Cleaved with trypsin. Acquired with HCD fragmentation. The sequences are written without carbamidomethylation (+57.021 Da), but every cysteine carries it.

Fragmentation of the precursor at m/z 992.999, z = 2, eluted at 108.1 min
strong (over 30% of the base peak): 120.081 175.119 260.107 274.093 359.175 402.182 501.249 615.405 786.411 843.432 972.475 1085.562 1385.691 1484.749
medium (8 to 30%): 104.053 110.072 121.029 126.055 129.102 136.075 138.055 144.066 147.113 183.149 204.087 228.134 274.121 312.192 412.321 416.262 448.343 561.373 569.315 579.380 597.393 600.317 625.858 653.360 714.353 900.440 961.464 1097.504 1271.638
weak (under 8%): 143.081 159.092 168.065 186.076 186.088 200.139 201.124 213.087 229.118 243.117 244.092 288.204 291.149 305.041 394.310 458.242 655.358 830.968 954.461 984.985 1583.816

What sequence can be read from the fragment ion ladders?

For the precursor at m/z 992.999 in charge state 2+, the neutral mass is 1983.983 Da.

The y series goes from the C-terminus, and its starting value is water plus a proton (19.018):
y1 175.119: +156.101 = R
y2 288.204: +113.085 = L/I
y3 416.262: +128.058 = Q
y 786.411: +370.149 = a stretch that the mass alone does not identify
y 843.432: +57.021 = G
y 972.475: +129.043 = E
y 1085.562: +113.087 = L/I
y 1271.638: +186.076 = W
y 1385.691: +114.053 = N
y 1484.749: +99.058 = V
y 1583.816: +99.067 = V
Last y ion to MH+: 401.17 = a stretch that the mass alone does not identify

b series, N-terminal residue first, counted from a proton (1.007):
b 143.081: +142.074 = a mass that would fit A + A
b 274.121: +131.040 = M
b 402.182: +128.061 = Q
b 501.249: +99.067 = V
b 600.317: +99.068 = V
b 714.353: +114.036 = N
b 900.440: +186.087 = W

Reading, N- to C-terminus: (142.074 Da)MQVVNWLEG(370.149 Da)QLR (unresolved stretches are given as masses). L is written for L/I.

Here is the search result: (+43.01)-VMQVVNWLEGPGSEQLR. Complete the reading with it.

(+43.01)-V weighs 142.074, for the gap of 142.074.
PGSE weighs 370.149, for the gap of 370.149.
Whole peptide: calculated 1983.984 Da, measured 1983.983.

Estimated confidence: 99%
Peak annotations: 843.43 y8+, 501.25 b4+, 972.48 y9+, 260.11 MQ internal, 1085.56 y10+, 402.18 b3+, 1484.75 y13+, 1385.69 y12+, 786.41 y7+, 359.18 MQV internal, 175.12 y1+, 900.44 b7+, 1271.64 y11+, 274.12 b2+, 600.32 b5+, 104.05 immonium M, 714.35 b6+, 228.13 QV internal, 416.26 y3+, 143.08 b1+, 288.20 y2+, 200.14 QV-CO internal, 159.09 immonium W, 1583.82 y14+, 954.46 y9-H2O+, 458.24 MQVV internal